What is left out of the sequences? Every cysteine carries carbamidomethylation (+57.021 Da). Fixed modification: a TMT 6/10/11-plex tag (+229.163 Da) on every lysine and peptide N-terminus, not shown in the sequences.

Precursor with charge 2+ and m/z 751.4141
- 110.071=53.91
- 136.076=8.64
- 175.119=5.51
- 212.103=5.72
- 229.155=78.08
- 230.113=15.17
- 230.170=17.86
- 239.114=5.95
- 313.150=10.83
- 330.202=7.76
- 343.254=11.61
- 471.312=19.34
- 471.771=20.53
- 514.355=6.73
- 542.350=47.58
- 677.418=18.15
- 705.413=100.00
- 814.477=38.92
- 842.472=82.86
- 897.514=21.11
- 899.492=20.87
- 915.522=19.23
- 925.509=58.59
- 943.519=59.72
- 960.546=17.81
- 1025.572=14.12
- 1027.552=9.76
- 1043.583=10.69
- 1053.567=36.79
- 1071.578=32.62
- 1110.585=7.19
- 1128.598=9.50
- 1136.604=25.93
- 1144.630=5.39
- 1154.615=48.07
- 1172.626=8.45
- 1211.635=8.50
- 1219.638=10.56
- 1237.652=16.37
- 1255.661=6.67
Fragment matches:
m/z 705.413: b4
m/z 842.472: b5
m/z 229.155: y2
m/z 943.519: b6
m/z 925.509: b6-18
m/z 110.071: imm. H
m/z 1154.615: b8-18
m/z 542.350: b3
m/z 814.477: a5
m/z 1053.567: b7-18
m/z 1071.578: b7
m/z 471.312: b2
m/z 915.522: a6
m/z 677.418: a4
m/z 230.170: intact tag
m/z 230.113: int(TQ)
m/z 343.254: b1
m/z 1043.583: a7
m/z 136.076: imm. Y
m/z 1172.626: b8
m/z 330.202: y3
m/z 514.355: a3
m/z 1255.661: b9-18
m/z 239.114: int(HT)
m/z 212.103: int(TQ-18)
m/z 1144.630: a8
Match: LQAYHTQTTPL
Estimated confidence: 99%
Modified residues: only the fixed ones
Error: -0.2 ppm
Bonds covered: 9 of 10
Source protein: Adenylate kinase 2, mitochondrial (AK2, P54819)
Position in protein: 187-197
Species: Homo sapiens
Precursor neutral mass: 1500.814 Da
Specificity: one end was not made by the enzyme

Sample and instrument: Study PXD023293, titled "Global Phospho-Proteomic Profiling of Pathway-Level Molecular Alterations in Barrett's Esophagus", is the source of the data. The sample comes from Homo sapiens. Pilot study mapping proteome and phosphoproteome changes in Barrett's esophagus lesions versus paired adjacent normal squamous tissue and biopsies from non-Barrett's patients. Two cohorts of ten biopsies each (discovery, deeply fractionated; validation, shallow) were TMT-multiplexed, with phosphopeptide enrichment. Sample conditions: material: esophageal biopsy; multiplexed: Barrett's esophagus, paired adjacent normal and non-Barrett's control biopsies. The protease used was trypsin. Source instrument: Q Exactive HF-X. Multiply charged fragments may be listed at their singly charged m/z, since the data were charge-deconvoluted.